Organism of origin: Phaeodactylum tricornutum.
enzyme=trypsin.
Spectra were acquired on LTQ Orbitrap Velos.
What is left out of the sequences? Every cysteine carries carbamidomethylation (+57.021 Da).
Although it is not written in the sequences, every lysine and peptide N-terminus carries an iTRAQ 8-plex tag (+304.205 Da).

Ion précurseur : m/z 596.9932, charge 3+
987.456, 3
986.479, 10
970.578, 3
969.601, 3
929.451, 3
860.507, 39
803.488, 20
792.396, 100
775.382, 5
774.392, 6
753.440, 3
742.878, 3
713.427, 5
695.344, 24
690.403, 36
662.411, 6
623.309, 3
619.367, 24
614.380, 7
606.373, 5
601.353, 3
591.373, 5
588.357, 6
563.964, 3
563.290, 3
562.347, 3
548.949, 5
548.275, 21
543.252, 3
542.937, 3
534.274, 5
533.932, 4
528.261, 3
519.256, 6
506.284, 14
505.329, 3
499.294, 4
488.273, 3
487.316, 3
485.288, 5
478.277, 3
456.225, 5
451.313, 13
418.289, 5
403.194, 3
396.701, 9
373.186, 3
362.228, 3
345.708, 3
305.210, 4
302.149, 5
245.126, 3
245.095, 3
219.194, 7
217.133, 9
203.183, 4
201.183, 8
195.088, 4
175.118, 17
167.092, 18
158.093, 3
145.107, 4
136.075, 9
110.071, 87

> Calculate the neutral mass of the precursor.
The calculation (m/z − 1.00728) × 3 returns 1787.958 Da.

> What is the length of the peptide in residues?
Residues: 16.

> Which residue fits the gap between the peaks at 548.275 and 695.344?
The observed gap, 147.069, agrees with the residue mass of phenylalanine (F), 147.068.

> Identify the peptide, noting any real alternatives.
GGSLALGHPFGATGSR (0.99)

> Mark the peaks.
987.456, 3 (?)
986.479, 10 (y10+)
970.578, 3 (?)
969.601, 3 (?)
929.451, 3 (y9+)
860.507, 39 (b7+)
803.488, 20 (b6+)
792.396, 100 (y8+)
775.382, 5 (?)
774.392, 6 (y8-H2O+)
753.440, 3 (?)
742.878, 3 (?)
713.427, 5 (?)
695.344, 24 (y7+)
690.403, 36 (b5+)
662.411, 6 (a5+)
623.309, 3 (?)
619.367, 24 (b4+)
614.380, 7 (?)
606.373, 5 (?)
601.353, 3 (b4-H2O+)
591.373, 5 (a4+)
588.357, 6 (?)
563.964, 3 (?)
563.290, 3 (?)
562.347, 3 (?)
548.949, 5 (?)
548.275, 21 (y6+)
543.252, 3 (?)
542.937, 3 (?)
534.274, 5 (?)
533.932, 4 (?)
528.261, 3 (?)
519.256, 6 (?)
506.284, 14 (b3+)
505.329, 3 (?)
499.294, 4 (?)
488.273, 3 (b3-H2O+)
487.316, 3 (?)
485.288, 5 (?)
478.277, 3 (?)
456.225, 5 (y9-H2O++)
451.313, 13 (?)
418.289, 5 (?)
403.194, 3 (y4-NH3+)
396.701, 9 (y8++)
373.186, 3 (PFGA internal)
362.228, 3 (b1+)
345.708, 3 (?)
305.210, 4 (cleaved tag)
302.149, 5 (PFG internal)
245.126, 3 (y2-NH3+)
245.095, 3 (?)
219.194, 7 (?)
217.133, 9 (?)
203.183, 4 (?)
201.183, 8 (?)
195.088, 4 (GH internal)
175.118, 17 (y1+)
167.092, 18 (GH-CO internal)
158.093, 3 (y1-NH3+)
145.107, 4 (?)
136.075, 9 (?)
110.071, 87 (H immonium)